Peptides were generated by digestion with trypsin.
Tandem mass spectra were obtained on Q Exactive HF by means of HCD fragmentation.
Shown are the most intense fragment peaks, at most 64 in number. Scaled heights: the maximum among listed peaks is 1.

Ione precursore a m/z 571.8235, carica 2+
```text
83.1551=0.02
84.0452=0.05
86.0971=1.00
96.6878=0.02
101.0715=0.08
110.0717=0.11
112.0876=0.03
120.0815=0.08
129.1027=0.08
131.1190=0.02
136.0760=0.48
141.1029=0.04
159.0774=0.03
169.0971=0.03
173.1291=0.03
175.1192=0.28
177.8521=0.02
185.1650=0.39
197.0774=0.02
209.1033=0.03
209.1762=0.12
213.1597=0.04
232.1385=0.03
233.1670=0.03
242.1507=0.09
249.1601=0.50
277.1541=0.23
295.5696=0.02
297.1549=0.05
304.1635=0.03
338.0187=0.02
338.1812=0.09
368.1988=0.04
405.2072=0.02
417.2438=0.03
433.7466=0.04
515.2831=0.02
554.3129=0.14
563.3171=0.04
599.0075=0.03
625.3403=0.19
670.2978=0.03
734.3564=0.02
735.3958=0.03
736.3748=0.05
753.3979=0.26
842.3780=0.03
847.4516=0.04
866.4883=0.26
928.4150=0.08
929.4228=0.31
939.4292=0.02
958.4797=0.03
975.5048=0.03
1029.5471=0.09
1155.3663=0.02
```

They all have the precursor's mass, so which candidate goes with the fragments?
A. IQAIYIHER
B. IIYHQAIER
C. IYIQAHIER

It's C: IYIQAHIER. Matched b and y ions stand at 6 for A, 6 for B and 11 for C.

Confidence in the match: confident, 99%
Matched peaks:
- imm(E-H2O), 84.0452
- imm(L/I), 86.0971
- imm(Q), 101.0715
- imm(H), 110.0717
- imm(R-NH3), 112.0876
- imm(Y), 136.0760
- y1, 175.1192
- AH internal, 209.1033
- IQ internal, 242.1507
- a2, 249.1601
- b2, 277.1541
- y2, 304.1635
- y6-H2O++, 368.1988
- y3, 417.2438
- y7++, 433.7466
- y8++, 515.2831
- y4, 554.3129
- parent-NH3++, 563.3171
- y5, 625.3403
- y6-H2O, 735.3958
- y6-NH3, 736.3748
- y6, 753.3979
- y7, 866.4883
- y8, 1029.5471